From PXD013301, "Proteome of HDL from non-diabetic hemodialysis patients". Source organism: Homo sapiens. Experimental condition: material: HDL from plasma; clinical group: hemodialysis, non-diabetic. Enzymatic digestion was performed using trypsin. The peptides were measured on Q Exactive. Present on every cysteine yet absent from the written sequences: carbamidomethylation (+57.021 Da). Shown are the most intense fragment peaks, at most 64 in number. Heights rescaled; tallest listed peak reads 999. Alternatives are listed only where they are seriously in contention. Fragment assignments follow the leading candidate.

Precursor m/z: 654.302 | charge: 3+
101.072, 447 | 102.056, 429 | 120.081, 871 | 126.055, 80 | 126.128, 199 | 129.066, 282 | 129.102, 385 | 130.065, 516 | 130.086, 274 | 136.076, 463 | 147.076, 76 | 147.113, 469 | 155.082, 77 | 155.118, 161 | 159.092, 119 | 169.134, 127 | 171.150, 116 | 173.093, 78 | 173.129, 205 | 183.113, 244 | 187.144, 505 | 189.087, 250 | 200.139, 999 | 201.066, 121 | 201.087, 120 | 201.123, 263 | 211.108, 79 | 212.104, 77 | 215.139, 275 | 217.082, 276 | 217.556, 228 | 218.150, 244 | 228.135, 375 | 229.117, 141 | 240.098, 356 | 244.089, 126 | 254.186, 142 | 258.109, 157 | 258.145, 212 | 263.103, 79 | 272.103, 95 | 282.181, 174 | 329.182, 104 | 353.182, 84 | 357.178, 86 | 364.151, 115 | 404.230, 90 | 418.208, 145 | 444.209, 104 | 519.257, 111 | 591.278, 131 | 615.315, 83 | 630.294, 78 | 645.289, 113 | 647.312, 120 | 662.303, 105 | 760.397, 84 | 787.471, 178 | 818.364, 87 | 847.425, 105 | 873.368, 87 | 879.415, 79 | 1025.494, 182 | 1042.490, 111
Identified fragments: no ion series assigned
Possible peptides: not identified
Precursor neutral mass: 1959.884 Da